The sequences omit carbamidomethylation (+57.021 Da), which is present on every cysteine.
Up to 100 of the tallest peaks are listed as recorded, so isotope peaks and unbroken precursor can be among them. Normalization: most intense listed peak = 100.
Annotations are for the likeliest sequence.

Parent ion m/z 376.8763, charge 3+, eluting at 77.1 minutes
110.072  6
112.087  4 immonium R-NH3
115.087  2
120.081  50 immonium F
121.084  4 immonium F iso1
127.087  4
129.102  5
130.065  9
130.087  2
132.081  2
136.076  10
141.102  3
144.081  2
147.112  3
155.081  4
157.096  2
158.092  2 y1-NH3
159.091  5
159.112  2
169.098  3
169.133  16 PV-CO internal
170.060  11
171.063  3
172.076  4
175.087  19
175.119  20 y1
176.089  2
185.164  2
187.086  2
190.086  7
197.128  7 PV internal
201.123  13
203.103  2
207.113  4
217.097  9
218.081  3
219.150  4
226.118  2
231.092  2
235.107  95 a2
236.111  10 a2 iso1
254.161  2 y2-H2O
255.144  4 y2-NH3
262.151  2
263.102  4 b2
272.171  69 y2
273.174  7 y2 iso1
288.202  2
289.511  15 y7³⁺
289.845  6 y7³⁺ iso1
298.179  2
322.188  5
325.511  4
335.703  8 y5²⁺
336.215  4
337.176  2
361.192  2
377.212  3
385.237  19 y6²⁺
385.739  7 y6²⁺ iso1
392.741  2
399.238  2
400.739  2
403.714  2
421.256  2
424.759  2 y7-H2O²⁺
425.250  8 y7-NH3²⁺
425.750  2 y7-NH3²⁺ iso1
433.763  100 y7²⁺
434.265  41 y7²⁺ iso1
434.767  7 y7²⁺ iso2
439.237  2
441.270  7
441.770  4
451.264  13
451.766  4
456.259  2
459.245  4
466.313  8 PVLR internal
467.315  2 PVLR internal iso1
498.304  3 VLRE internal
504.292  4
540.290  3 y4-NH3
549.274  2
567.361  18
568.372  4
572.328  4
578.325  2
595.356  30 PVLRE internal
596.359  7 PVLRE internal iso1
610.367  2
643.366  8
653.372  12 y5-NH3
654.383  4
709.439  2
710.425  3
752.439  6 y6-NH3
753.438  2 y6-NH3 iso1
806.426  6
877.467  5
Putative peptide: DFPVLREPR (prob. 99%)
Chemical formula: C51H81N15O14 | Monoisotopic mass: 1127.6087 Da | Error: -1.5 ppm | Intensity explained: 67% | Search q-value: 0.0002 | Protein match: N-acetyllactosaminide beta-1,3-N-acetylglucosaminyltransferase 3 (B3gnt3, Q5JCS9) | Protein positions: 91-99 | Taxon: Mus musculus | Order taken from the database: D1-F2, L5-E7
Probable second peptide in the scan: VGPAYALHFR, charge 3, m/z 377.54; its peaks: b2 157.096, y2 322.188, y3 459.245, y4 572.328, y5 643.366, y6 806.426, y7 877.467

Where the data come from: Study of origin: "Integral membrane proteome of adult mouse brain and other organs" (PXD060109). The sample derives from Mus musculus. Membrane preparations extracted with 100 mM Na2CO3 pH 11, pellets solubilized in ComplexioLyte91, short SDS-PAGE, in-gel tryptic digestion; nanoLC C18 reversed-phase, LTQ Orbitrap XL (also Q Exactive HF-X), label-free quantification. Peptides were produced with trypsin as the protease.